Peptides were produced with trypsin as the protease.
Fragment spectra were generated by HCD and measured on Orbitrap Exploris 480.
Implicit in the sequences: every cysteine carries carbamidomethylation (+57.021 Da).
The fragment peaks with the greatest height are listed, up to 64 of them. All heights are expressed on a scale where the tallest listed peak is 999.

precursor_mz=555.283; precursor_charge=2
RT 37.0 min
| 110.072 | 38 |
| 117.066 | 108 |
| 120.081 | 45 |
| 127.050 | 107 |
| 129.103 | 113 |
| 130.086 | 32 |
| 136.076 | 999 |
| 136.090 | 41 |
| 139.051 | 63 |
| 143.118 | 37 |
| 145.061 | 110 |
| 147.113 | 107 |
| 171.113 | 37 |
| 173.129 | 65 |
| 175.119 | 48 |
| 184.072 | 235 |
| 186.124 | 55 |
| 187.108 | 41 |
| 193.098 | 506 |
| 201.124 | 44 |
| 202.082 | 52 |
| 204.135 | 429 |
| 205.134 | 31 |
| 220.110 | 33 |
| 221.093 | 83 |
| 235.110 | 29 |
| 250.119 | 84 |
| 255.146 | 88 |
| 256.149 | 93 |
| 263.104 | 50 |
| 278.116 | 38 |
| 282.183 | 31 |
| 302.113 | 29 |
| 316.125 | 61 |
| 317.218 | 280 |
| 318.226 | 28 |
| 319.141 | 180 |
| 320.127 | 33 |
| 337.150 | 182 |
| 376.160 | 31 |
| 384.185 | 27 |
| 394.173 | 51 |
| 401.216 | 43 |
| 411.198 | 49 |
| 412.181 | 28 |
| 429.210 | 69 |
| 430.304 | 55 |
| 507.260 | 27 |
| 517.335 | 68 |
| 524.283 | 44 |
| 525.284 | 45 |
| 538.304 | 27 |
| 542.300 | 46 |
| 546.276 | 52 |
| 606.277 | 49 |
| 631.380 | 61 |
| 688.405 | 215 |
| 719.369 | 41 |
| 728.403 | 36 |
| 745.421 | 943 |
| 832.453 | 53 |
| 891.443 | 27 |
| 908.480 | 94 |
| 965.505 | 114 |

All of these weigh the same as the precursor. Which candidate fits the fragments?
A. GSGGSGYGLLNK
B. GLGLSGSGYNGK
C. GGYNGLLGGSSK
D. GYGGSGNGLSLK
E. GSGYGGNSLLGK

Best fit: E
Matched b and y fragment ions: 5 for A, 3 for B, 3 for C, 7 for D and 12 for E.

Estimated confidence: 0.99
Marked peaks: a2 117.066 | b2-H2O 127.050 | y1-H2O 129.103 | y1-NH3 130.086 | immonium Y 136.076 | LG-CO internal 143.118 | b2 145.061 | y1 147.113 | LG internal 171.113 | SL-CO internal 173.129 | b3-H2O 184.072 | y2-H2O 186.124 | y2-NH3 187.108 | GY-CO internal 193.098 | SL internal 201.124 | b3 202.082 | y2 204.135 | GY internal 221.093 | GYG internal 278.116 | GGNS internal 316.125 | y3 317.218 | y4 430.304 | y5 517.335 | precursor-H2O++ 546.276 | y6 631.380 | y7 688.405 | y8 745.421 | y9 908.480 | y10 965.505